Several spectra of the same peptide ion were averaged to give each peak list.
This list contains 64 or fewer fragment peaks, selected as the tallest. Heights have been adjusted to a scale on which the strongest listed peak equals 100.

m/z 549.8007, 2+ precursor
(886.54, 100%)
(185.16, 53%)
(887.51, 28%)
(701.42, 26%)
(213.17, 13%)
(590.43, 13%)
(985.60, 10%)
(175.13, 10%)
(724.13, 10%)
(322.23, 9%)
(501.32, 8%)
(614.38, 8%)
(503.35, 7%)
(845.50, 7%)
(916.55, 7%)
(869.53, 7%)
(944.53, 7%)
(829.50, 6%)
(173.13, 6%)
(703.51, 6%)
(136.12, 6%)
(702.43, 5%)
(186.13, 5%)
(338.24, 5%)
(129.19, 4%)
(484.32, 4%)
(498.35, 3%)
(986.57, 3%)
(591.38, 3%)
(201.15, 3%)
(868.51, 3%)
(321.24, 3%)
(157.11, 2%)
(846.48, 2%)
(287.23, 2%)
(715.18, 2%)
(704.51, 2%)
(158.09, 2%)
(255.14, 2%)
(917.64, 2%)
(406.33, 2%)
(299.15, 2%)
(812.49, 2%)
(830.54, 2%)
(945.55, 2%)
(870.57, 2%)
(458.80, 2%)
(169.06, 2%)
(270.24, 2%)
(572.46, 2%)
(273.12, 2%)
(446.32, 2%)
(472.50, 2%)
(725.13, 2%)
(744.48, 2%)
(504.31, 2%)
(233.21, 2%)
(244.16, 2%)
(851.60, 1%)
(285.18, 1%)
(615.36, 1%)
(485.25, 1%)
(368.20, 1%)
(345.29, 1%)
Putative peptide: LVGQSLYYR, probability 99%
Elemental formula: C51H79N13O14; Calculated mass: 1097.5869 Da; Share of listed intensity explained: 68%; Residues the ladder does not order: none
Peaks accounted for: 136.12 imm Y; 157.11 y1-H2O; 175.13 y1; 185.16 a2; 213.17 b2; 321.24 y2-NH3; 338.24 y2; 501.32 y3; 614.38 y4; 615.36 y4 M+1; 701.42 y5; 702.43 y5 M+1; 829.50 y6; 830.54 y6 M+1; 868.51 y7-H2O; 869.53 y7-NH3; 870.57 y7-NH3 M+1; 886.54 y7; 887.51 y7 M+1; 985.60 y8; 986.57 y8 M+1

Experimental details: The biological material was derived from Zea mays. Frag. method: HCD. The fragment scans are low resolution (about ±0.5 m/z).